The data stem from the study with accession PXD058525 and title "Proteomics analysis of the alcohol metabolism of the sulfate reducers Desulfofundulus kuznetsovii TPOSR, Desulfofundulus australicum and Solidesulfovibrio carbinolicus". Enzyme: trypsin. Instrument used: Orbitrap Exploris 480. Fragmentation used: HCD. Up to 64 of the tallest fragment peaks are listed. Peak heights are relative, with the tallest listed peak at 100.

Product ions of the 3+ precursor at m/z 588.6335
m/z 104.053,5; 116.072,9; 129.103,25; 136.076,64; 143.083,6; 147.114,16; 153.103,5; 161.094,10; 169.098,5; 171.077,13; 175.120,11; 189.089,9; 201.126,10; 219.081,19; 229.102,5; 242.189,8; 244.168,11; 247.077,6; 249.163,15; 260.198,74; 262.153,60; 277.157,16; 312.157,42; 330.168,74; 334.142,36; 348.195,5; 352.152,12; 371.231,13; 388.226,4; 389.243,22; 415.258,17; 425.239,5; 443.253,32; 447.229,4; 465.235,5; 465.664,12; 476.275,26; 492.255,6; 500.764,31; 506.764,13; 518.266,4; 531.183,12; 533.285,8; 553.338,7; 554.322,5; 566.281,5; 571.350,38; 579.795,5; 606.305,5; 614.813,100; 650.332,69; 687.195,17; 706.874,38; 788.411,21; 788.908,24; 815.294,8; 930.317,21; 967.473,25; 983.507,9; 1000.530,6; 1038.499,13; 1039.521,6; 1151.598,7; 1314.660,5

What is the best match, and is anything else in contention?
STYLAPMPALADRDSR - firm, 99%

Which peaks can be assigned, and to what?
  104.053 imm. M
  136.076 imm. Y
  161.094 a2
  169.098 int(AP)
  171.077 b2-H2O
  175.120 y1
  189.089 b2
  229.102 int(PM)
  249.163 int(YL-CO)
  262.153 y2
  277.157 int(YL)
  334.142 b3-H2O
  348.195 int(YLA)
  352.152 b3
  447.229 b4-H2O
  465.235 b4
  492.255 y9-NH3^2
  500.764 y9^2
  518.266 b5-H2O
  533.285 y4
  566.281 y10^2
  606.305 y11-NH3^2
  614.813 y11^2
  650.332 y12^2
  706.874 y13^2
  788.411 y14^2
  788.908 y14^2 13C
  983.507 y9-NH3
  1000.530 y9